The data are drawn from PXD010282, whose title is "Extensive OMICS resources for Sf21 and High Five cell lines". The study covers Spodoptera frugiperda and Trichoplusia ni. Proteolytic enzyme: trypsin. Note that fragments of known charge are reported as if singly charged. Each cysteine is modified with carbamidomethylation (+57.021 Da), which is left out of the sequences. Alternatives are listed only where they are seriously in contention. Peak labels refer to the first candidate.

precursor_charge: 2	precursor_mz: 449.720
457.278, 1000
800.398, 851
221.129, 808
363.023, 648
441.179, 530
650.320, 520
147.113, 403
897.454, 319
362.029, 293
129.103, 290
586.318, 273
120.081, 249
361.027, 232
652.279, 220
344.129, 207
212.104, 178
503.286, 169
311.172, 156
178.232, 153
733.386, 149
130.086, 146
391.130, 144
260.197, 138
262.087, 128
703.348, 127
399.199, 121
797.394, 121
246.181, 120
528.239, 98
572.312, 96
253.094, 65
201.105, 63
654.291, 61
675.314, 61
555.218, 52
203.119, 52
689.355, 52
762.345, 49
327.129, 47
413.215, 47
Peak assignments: {"147.113": "y1 +K", "260.197": "y2 +L", "503.286": "y4 +NE", "650.320": "y5 +M(ox)", "797.394": "y6 +F", "399.199": "y6 2+", "129.103": "y1-H2O", "130.086": "y1-NH3", "586.318": "y5-CH4SO", "733.386": "y6-CH4SO", "221.129": "a2", "391.130": "M(ox)NE internal", "120.081": "F immonium"}
Ranking: {"TFM(ox)NELK": "secure, 99%"}
Elemental formula: C39H63N9O13S; Calculated monoisotopic mass: 897.4266 Da; Matched intensity: 37%; Backbone bonds with an ion: 5 of 6; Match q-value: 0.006; Protein match: Thioredoxin domain-containing protein 17 (LOC113508756, A0A7E5X5B1); Position in protein: 55-61; Measured neutral mass: 897.425 Da